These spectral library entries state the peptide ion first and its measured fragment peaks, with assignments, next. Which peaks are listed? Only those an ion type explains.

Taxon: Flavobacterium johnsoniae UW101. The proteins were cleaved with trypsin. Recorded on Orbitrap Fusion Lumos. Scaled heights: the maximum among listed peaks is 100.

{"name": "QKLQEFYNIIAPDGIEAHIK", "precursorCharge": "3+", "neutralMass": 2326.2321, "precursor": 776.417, "peaks": [[979.520,100,"y9"],[1050.557,55,"y10"],[767.442,37,"y7"],[1034.499,26,"b8-NH3"],[1163.641,26,"y11"],[882.468,24,"y8"],[1033.502,19,"b8-H2O"],[597.335,18,"y5"],[468.293,17,"y4"],[490.265,16,"y9^2"],[213.087,14,"int(PD)"],[397.255,13,"y3"],[961.508,12,"y9-H2O"],[278.113,10,"int(YN)"],[757.388,10,"b6-NH3"],[200.139,10,"int(NI-CO)"],[171.112,9,"int(GI)"],[251.150,9,"int(HI)"],[228.134,8,"int(NI)"],[371.191,8,"int(LQE)"],[583.271,8,"int(PDGIEA)"],[517.257,7,"b8-H2O^2"],[260.198,7,"y2"],[921.463,7,"b7-NH3 iso1"],[920.457,7,"b7-NH3"],[185.092,7,"int(PD-CO)"],[240.135,7,"b2-NH3"],[341.218,6,"int(NII)"]]}
Conf.: 99%

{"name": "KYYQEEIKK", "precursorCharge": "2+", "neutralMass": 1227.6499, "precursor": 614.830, "peaks": [[129.102,100,"y1-H2O"],[1100.560,33,"y8"],[937.496,27,"y7"],[954.455,18,"b7"],[130.086,15,"y1-NH3"],[147.112,14,"y1"],[841.367,13,"b6"],[606.318,11,"p-NH3^2"],[275.206,11,"y2"]]}
Conf.: 99%

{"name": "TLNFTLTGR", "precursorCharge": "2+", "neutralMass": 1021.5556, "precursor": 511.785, "peaks": [[808.430,100,"y7"],[187.144,95,"a2"],[547.319,33,"y5"],[215.139,29,"b2"],[694.388,27,"y6"],[446.272,18,"y4"],[329.181,14,"b3"],[791.404,13,"y7-NH3"],[120.080,10,"immonium F"],[234.124,8,"int(NF-CO)"],[333.188,7,"y3"],[175.119,6,"y1"],[262.118,5,"int(NF)"]]}
Conf.: 99%